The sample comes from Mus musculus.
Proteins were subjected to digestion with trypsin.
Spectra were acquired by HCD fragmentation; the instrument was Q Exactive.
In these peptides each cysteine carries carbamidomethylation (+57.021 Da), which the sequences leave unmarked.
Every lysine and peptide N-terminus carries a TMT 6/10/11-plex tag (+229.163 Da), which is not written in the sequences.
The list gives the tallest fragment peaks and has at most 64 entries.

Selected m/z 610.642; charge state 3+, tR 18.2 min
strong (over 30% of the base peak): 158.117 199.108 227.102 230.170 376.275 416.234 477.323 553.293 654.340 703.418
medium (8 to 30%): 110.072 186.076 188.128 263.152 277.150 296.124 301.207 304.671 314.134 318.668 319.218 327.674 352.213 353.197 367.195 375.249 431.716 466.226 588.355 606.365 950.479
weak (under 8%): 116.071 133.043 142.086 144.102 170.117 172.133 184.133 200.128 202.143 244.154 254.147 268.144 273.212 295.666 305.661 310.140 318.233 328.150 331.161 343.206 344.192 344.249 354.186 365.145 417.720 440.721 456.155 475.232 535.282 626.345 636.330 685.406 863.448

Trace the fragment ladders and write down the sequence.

Since the precursor at m/z 610.642 has charge 3+, its neutral mass is 1828.904 Da.

y-ion ladder, read starting at the C-terminus, from H2O plus a proton (19.018):
y1 376.275: +357.257 = K(+229.16)
y2 477.323: +101.048 = T
y3 606.365: +129.042 = E
y4 703.418: +97.053 = P
y5 863.448: +160.030 = C(+57.02)
y6 950.479: +87.031 = S
Step from the last y ion to MH+: 879.43 = a gap (residues unknown)

Beginning at a proton (1.007), read the b ions from the N-terminus:
b1 301.207: +300.200 = A with the terminal +229.16
b2 416.234: +115.027 = a gap consistent with D
b3 553.293: +137.059 = H
b4 654.340: +101.047 = T

Across the two ladders, b 654.340 to the complement of y 950.479: 226.10 = tentatively E + P, order unknown

Partial sequence: A<115.027>HT<226.10>SCPETK.

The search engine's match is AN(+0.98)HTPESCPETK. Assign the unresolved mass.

- N(+0.98): calculated 115.027, observed 115.027
- PE: calculated 226.095, observed 226.10
Calculated mass 1828.903 Da; observed 1828.904 Da.

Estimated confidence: near certain
Fragment matches: 110.072: Imm-H; 133.043: Imm-C(cam); 199.108: int(TP); 227.102: int(PE); 230.170: tag ion; 268.144: b3-H2O++; 273.212: a1; 277.150: b3++; 296.124: int(PES-H2O); 301.207: b1; 310.140: int(TPE-H2O); 314.134: int(PES); 318.668: b4-H2O++; 327.674: b4++; 328.150: int(TPE); 343.206: y4-H2O++; 352.213: y4++; 367.195: b5-H2O++; 376.275: y1; 416.234: b2; 431.716: b6-H2O++; 440.721: b6++; 475.232: b7-H2O++; 477.323: y2; 535.282: b3-H2O; 553.293: b3; 588.355: y3-H2O; 606.365: y3; 626.345: a4; 636.330: b4-H2O; 654.340: b4; 685.406: y4-H2O; 703.418: y4; 863.448: y5; 950.479: y6